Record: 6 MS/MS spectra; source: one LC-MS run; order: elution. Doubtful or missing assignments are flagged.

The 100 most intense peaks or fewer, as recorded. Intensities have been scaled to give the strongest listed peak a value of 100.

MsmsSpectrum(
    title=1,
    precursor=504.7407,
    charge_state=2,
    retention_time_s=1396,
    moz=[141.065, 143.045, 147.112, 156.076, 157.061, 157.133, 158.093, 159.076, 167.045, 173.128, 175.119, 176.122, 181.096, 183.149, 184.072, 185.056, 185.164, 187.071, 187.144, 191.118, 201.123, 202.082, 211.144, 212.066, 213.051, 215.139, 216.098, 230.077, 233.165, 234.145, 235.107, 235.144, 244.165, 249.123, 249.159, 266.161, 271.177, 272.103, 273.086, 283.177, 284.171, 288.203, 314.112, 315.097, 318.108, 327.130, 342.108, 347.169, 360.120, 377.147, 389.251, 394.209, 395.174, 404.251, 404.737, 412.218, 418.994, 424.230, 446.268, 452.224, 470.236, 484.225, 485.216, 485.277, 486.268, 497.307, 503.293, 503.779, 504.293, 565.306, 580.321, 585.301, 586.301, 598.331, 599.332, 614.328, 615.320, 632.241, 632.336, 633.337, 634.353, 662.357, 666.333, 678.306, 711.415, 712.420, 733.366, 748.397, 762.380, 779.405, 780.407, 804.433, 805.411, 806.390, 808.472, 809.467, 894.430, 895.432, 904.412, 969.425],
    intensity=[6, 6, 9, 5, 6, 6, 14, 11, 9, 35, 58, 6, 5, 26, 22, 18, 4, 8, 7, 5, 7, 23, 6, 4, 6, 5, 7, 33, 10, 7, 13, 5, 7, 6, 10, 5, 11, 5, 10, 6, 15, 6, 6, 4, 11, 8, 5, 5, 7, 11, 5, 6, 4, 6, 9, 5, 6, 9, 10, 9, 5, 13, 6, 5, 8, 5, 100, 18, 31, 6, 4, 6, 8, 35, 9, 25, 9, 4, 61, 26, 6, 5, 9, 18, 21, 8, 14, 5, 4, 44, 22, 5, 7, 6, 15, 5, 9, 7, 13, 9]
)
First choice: NDFEGGTIR (prob. 99%)
Fragment assignments: {"175.12": "y1", "288.20": "y2", "389.25": "y3", "446.27": "y4", "632.34": "y6", "779.41": "y7", "894.43": "y8", "230.08": "b2", "377.15": "b3", "158.09": "y1-NH3", "271.18": "y2-NH3", "486.27": "y5-NH3", "614.33": "y6-H2O", "762.38": "y7-NH3", "212.07": "b2-H2O", "213.05": "b2-NH3", "360.12": "b3-NH3", "202.08": "a2", "216.10": "internal GGT", "176.12": "y1 M+1", "633.34": "y6 M+1", "780.41": "y7 M+1", "895.43": "y8 M+1"}

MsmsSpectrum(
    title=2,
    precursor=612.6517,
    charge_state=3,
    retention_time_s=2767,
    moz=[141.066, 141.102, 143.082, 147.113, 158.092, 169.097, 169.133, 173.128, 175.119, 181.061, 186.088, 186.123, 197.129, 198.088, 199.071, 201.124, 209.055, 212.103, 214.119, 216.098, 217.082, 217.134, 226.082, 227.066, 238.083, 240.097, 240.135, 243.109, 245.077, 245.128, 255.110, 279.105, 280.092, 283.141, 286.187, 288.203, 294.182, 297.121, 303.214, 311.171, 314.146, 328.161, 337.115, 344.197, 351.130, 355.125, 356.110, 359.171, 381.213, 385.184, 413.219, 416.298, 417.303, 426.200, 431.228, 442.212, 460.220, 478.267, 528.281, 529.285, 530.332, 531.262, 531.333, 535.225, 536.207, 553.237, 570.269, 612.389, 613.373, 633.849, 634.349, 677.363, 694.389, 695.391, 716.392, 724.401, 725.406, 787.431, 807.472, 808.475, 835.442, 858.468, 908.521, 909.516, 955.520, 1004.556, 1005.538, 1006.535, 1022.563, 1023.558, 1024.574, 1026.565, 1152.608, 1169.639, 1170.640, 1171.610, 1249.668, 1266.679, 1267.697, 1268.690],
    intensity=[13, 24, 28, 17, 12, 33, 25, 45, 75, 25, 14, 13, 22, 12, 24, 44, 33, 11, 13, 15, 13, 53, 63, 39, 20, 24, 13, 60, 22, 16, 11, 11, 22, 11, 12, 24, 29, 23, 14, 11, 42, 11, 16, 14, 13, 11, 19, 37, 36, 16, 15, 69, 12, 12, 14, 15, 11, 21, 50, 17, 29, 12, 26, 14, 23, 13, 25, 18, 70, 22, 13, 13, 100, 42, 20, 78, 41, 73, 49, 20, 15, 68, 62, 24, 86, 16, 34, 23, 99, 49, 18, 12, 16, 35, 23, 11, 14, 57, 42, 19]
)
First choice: NQAAANPFNTIYDIKR (prob. 99%)
Fragment assignments: {"175.12": "y1", "303.21": "y2", "416.30": "y3", "694.39": "y5", "807.47": "y6", "908.52": "y7", "1022.56": "y8", "1169.64": "y9", "1266.68": "y10", "633.85": "y10++", "243.11": "b2", "314.15": "b3", "385.18": "b4", "570.27": "b6", "158.09": "y1-NH3", "286.19": "y2-NH3", "677.36": "y5-NH3", "1004.56": "y8-H2O", "1005.54": "y8-NH3", "1152.61": "y9-NH3", "1249.67": "y10-NH3", "226.08": "b2-NH3", "297.12": "b3-NH3", "553.24": "b6-NH3", "214.12": "internal AAA", "283.14": "internal ANP", "328.16": "internal AAAN", "359.17": "internal NPF", "460.22": "internal PFNT", "417.30": "y3 M+1", "634.35": "y10++ M+1", "695.39": "y5 M+1", "808.48": "y6 M+1", "1006.54": "y8-NH3 M+1", "1023.56": "y8 M+1", "1170.64": "y9 M+1"}

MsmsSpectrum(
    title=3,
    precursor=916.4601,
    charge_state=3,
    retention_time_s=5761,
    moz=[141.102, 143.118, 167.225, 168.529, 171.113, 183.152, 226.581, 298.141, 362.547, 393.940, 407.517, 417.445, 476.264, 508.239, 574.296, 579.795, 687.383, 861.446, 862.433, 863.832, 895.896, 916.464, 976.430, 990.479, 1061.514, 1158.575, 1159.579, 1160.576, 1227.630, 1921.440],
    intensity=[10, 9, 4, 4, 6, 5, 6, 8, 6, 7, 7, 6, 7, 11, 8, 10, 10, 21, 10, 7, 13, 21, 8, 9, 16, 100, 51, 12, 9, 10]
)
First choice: GIITDDAFDTISNLLPAESSLSAGPSR (prob. 90%)
Fragment assignments: {"574.30": "y6", "687.38": "y7", "861.45": "y9", "990.48": "y10", "1061.51": "y11", "1158.58": "y12", "579.80": "y12++", "171.11": "b2", "143.12": "a2", "916.46": "precursor+++", "298.14": "internal PAE", "1159.58": "y12 M+1", "1160.58": "y12 M+2"}

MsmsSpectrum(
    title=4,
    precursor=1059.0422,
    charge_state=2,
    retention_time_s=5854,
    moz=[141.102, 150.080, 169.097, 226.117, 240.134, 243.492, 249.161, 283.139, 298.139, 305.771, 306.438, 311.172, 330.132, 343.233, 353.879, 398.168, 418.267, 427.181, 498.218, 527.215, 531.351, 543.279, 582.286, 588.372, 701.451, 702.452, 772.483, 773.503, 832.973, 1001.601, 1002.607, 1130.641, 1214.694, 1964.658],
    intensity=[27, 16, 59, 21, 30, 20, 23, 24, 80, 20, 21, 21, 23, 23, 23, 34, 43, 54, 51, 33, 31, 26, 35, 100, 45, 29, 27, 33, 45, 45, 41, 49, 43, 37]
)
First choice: GGDPAEEAFLEGATALGLTGLK (prob. 90%)
Fragment assignments: {"418.27": "y4", "531.35": "y5", "588.37": "y6", "701.45": "y7", "1001.60": "y11", "1130.64": "y12", "398.17": "b5", "527.22": "b6", "298.14": "internal PAE", "330.13": "internal AEE", "427.18": "internal PAEE", "498.22": "internal PAEEA", "702.45": "y7 M+1", "1002.61": "y11 M+1"}

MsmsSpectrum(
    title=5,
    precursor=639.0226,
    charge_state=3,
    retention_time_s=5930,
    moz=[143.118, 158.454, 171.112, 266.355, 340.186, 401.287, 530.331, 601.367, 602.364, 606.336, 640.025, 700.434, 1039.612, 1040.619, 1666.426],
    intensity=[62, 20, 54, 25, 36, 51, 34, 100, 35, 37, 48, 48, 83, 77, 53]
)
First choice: GLEDVSKFPELVAELLR (prob. 90%)
Fragment assignments: {"401.29": "y3", "530.33": "y4", "601.37": "y5", "700.43": "y6", "1039.61": "y9", "171.11": "b2", "143.12": "a2", "340.19": "internal PEL", "1040.62": "y9 M+1"}

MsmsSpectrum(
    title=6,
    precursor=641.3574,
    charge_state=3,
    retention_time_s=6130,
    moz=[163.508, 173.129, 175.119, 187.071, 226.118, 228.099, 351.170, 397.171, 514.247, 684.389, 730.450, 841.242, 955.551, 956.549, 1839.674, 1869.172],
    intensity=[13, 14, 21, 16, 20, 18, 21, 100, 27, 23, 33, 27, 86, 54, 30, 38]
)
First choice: (-17.03)-QVADLVGTSLPQLVTLER (prob. 60%)
Fragment assignments: {"175.12": "y1", "730.45": "y6", "955.55": "y8", "397.17": "b4", "187.07": "internal AD", "226.12": "internal PQ", "956.55": "y8 M+1"}

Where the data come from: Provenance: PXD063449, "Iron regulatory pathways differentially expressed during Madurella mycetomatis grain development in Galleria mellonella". The material is from Madurella mycetomatis. Madurella mycetomatis grain formation was studied in a Galleria mellonella larval infection model by transcriptomics. Protease: trypsin. Recorded with HCD fragmentation (instrument: Q Exactive).